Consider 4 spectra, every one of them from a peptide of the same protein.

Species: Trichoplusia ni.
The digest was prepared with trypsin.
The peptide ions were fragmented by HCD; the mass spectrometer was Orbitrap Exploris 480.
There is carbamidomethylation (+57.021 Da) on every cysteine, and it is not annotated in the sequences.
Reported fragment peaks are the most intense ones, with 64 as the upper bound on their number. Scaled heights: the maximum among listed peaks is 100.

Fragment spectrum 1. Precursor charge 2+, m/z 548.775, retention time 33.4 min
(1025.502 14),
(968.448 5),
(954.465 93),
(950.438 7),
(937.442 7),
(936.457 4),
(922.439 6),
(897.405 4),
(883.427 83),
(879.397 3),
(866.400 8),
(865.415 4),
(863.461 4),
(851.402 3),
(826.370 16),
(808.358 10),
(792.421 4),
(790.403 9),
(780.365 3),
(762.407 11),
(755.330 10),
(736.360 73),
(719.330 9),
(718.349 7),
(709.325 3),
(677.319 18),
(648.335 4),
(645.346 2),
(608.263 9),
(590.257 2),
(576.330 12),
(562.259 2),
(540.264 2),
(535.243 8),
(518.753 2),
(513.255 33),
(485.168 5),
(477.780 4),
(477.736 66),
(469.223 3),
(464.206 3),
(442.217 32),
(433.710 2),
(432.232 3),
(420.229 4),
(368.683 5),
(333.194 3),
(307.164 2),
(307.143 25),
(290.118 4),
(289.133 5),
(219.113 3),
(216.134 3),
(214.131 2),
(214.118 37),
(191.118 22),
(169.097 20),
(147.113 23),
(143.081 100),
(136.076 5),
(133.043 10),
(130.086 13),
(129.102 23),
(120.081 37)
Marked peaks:
120.081,imm. F
129.102,y1-H2O
130.086,y1-NH3
133.043,imm. C(cam)
143.081,b2
147.113,y1
191.118,int. AF-CO
214.118,b3
219.113,int. AF
289.133,y2-H2O
290.118,y2-NH3
307.143,y2
368.683,y5²⁺
420.229,y3
442.217,y6²⁺
464.206,int. FCR
469.223,y7-NH3²⁺
477.736,y7²⁺
513.255,y8²⁺
535.243,int. AFCR
540.264,precursor-NH3²⁺
576.330,y4
590.257,int. CRIC
677.319,b6
719.330,y5-NH3
736.360,y5
762.407,a7
790.403,b7
866.400,y6-NH3
883.427,y6
922.439,a8
937.442,y7-NH3
950.438,b8
954.465,y7
1025.502,y8
Potential peptides:
- AAAFCRICK - confident, 99%

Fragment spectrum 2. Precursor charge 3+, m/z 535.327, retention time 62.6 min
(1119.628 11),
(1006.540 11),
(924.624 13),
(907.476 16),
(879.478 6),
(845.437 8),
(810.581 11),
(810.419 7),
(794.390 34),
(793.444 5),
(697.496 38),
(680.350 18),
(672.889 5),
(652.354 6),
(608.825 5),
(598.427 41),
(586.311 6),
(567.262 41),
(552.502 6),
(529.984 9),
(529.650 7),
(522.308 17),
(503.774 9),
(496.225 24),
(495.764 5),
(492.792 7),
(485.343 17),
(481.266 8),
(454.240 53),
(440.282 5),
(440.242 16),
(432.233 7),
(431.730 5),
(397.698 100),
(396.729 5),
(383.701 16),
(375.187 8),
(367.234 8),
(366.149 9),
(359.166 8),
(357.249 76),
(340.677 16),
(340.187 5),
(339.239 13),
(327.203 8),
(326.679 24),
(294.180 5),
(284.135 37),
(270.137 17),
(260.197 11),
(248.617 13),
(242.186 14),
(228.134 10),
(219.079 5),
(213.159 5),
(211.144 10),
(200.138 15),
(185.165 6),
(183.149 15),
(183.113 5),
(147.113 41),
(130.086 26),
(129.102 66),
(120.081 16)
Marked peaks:
129.102,y1-H2O
130.086,y1-NH3
147.113,y1
183.149,int. PI-CO
185.165,int. LV-CO
200.138,int. LN-CO
211.144,int. PI
213.159,int. LV
228.134,int. LN
242.186,y2-H2O
248.617,b4²⁺
260.197,y2
284.135,b5²⁺
327.203,int. NLV
339.239,y3-H2O
340.677,b6²⁺
357.249,y3
359.166,b3
397.698,b7²⁺
454.240,b8²⁺
485.343,y4
496.225,b4
503.774,b9²⁺
529.650,precursor-NH3³⁺
529.984,precursor-NH3³⁺+i
567.262,b5
598.427,y5
652.354,a6
672.889,b12²⁺
680.350,b6
697.496,y6
794.390,b7
810.581,y7
879.478,a8
907.476,b8
924.624,y8
1006.540,b9
1119.628,b10
Potential peptides:
- DSRHALNLVLKPIK - confident, 99%

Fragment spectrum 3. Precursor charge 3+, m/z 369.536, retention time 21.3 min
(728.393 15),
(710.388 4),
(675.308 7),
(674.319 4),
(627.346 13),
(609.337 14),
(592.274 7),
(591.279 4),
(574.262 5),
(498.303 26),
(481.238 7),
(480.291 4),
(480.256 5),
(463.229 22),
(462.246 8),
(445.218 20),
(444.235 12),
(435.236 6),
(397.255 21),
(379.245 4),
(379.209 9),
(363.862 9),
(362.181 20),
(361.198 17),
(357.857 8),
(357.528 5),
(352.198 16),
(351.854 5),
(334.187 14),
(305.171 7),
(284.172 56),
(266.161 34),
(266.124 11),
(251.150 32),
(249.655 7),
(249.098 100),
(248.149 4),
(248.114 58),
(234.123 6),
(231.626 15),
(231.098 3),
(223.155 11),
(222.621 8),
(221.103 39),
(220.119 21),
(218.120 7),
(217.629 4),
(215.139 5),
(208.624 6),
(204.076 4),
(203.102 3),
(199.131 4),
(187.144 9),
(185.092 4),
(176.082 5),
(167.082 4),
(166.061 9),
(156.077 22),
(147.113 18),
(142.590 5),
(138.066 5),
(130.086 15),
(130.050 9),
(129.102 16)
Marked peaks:
129.102,y1-H2O
130.086,y1-NH3
142.590,y2²⁺
147.113,y1
187.144,int. IT-CO
199.131,y3²⁺
203.102,int. TE-CO
215.139,int. IT
223.155,int. HI-CO
231.098,int. TE
231.626,b4-H2O²⁺
248.114,b2-H2O
249.098,b2-NH3
249.655,y4²⁺
251.150,int. HI
266.124,b2
266.161,y2-H2O
284.172,y2
305.171,y5-H2O²⁺
334.187,int. HIT-H2O
352.198,int. HIT
361.198,b3-H2O
362.181,b3-NH3
363.862,precursor-NH3³⁺
379.209,b3
379.245,y3-H2O
397.255,y3
462.246,b4-H2O
463.229,b4-NH3
480.256,b4
480.291,y4-H2O
481.238,int. HITE
498.303,y4
592.274,b5-NH3
609.337,y5-H2O
627.346,y5
710.388,y6-H2O
728.393,y6
Potential peptides:
- QHITETLHK - confident, 99%

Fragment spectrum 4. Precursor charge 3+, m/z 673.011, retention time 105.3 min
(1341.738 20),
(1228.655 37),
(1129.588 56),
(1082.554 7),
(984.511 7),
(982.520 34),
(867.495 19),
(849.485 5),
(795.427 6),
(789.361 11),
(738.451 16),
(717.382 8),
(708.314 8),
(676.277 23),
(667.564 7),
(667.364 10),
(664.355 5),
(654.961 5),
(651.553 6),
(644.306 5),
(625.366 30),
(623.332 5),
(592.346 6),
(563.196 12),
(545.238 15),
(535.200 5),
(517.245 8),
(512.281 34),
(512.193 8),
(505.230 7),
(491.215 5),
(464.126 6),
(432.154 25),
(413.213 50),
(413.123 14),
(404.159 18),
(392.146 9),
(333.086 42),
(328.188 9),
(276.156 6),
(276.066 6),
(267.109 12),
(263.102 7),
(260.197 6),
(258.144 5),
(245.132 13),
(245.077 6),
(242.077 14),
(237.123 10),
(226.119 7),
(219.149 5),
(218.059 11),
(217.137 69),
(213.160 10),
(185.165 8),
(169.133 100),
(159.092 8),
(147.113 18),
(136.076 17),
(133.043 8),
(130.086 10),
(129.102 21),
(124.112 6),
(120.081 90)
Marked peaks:
120.081,imm. F
129.102,y1-H2O
130.086,y1-NH3
133.043,imm. C(cam)
147.113,y1
185.165,int. VI-CO
213.160,int. VI
217.137,a2
218.059,int. GC
245.077,int. DE
245.132,b2
258.144,y2-H2O
263.102,int. FD
267.109,int. HE
276.066,int. CD
276.156,y2
328.188,int. DVI
333.086,int. GCD
392.146,int. FDE
413.213,y3
432.154,int. GCDV
464.126,int. MGCD
491.215,int. VFDE
505.230,int. FDEI
512.281,y4
625.366,y5
676.277,b6
738.451,y6
789.361,b7
849.485,y7-H2O
867.495,y7
982.520,y8
1129.588,y9
1228.655,y10
1341.738,y11
Potential peptides:
- LMGCDVIVFDEIIVHEK - confident, 99%

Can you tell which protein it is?
Uncharacterized protein LOC113494730 (LOC113494730, A0A7E5VL01).

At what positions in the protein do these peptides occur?
QHITETLHK (34-42), LMGCDVIVFDEIIVHEK (101-117), DSRHALNLVLKPIK (143-156), AAAFCRICK (377-385).

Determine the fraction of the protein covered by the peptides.
49 of the 582 residues, or 8%.